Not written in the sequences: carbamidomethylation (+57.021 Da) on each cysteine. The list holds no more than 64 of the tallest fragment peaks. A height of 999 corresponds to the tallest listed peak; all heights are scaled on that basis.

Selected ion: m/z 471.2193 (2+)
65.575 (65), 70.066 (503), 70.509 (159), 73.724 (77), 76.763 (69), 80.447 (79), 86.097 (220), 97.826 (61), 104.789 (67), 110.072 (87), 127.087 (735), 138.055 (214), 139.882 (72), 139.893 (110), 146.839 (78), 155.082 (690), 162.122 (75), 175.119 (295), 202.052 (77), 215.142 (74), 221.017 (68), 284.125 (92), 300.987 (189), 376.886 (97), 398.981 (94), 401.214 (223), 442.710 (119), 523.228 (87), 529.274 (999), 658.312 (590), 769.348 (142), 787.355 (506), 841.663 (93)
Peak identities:
ion	m/z
imm(P)	70.066
a2	127.087
b2	155.082
y1	175.119
b3	284.125
y3	401.214
y8++	442.710
y5	529.274
y6	658.312
y7-H2O	769.348
y7	787.355
Proposed peptide: GPEEGAPER
Match confidence: very high
PTMs: none
Chemical formula: C38H60N12O16
Monoisotopic mass: 940.4250 Da
Precursor mass error: -1.0 ppm
Matched intensity: 69%
Cleavages seen: 6 of 8
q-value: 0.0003
Neutral mass: 940.424 Da
Residues whose order the peaks leave open: G5-A6, P7-E8

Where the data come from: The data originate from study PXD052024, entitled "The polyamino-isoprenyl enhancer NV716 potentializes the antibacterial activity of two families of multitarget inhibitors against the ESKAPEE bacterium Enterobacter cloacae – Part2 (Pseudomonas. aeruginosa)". The biological material was derived from Pseudomonas aeruginosa BWHPSA046. Recorded for this sample: strain: PAO1; material: total cell lysate; extract: streptavidin enrichment of desthiobiotin-clicked proteins. Digest: trypsin. The instrument was Q Exactive Plus. Multiply charged fragments may be listed at their singly charged m/z, since the data were charge-deconvoluted.